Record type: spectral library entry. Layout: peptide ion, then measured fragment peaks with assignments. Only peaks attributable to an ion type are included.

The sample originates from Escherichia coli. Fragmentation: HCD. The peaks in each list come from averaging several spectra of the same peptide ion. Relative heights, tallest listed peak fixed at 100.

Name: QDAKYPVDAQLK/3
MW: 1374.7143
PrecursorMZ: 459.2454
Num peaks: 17
101.071 29 a1
129.102 100 y1-H2O
130.087 18 y1-NH3
136.076 52 immonium Y
147.113 24 y1
187.071 10 internal DA
200.102 11 internal AQ
200.140 11 internal AK
260.197 23 y2
312.156 11 internal PVD
315.129 32 b3
426.198 14 b4-NH3
574.320 93 y5
589.260 67 b5-NH3
673.390 23 y6
686.315 25 b6-NH3
770.439 30 y7
How sure: 99%

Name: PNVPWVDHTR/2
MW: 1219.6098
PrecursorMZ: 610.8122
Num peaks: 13
110.072 12 immonium H
175.119 16 y1
197.128 6 internal VP
212.103 100 b2
311.171 27 b3
413.225 15 y3
455.730 16 y7^2
456.226 6 y7^2 M+1
602.299 6 parent-NH3^2
627.324 6 y5
813.403 9 y6
910.452 91 y7
1009.522 8 y8
How sure: 99%

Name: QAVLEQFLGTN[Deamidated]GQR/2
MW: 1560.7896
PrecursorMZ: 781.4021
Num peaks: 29
120.081 40 immonium F
172.108 30 a2
175.119 52 y1
182.092 27 b2-H2O
185.165 13 internal VL-CO
200.103 65 b2
213.160 12 internal VL
215.139 15 internal LE-CO
243.133 25 internal LE
281.161 24 b3-H2O
282.144 22 b3-NH3
299.171 81 b3
360.199 100 y3
371.193 14 internal LEQ
395.229 18 b4-NH3
475.226 31 y4
523.288 16 b5-H2O
524.273 14 b5-NH3
576.274 15 y5
633.295 77 y6
746.380 50 y7
772.398 43 parent-H2O^2
799.399 12 b7-NH3
893.448 53 y8
1004.482 21 y9-NH3
1021.506 40 y9
1150.549 50 y10
1263.633 52 y11
1362.701 22 y12
How sure: 99%